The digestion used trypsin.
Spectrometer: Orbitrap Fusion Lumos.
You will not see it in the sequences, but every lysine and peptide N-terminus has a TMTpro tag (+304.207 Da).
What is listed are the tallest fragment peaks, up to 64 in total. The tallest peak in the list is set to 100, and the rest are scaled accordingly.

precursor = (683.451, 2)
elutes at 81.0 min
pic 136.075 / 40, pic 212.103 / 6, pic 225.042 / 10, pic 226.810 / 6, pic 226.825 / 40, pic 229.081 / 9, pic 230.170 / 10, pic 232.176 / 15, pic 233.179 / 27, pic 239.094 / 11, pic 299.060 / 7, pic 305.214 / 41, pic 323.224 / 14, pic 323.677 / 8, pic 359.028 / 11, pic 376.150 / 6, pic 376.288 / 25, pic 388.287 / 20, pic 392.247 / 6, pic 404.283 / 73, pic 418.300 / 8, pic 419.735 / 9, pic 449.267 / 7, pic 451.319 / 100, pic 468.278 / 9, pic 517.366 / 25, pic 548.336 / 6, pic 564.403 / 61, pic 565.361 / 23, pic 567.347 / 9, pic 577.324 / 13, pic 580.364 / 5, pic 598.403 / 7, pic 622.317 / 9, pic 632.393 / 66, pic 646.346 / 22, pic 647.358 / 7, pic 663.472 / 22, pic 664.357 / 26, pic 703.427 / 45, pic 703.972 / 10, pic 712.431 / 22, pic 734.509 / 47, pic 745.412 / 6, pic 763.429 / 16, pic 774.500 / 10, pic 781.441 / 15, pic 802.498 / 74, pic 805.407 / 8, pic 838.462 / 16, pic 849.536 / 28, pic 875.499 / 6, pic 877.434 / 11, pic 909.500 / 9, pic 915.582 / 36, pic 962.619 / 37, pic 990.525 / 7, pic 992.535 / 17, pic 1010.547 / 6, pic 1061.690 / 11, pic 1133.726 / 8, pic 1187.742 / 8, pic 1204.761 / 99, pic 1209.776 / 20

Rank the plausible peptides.
VLDAVLK, very high

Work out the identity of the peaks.
451.319 -> y1; 564.403 -> y2; 663.472 -> y3; 734.509 -> y4; 849.536 -> y5; 962.619 -> y6; 404.283 -> b1; 517.366 -> b2; 632.393 -> b3; 703.427 -> b4; 802.498 -> b5; 915.582 -> b6; 376.288 -> a1; 774.500 -> a5; 305.214 -> whole tag

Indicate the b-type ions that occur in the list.
b1, b2, b3, b4, b5 and b6.

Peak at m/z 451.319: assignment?
Identity of m/z 451.319: y1 - the last residue (K), charge 1+.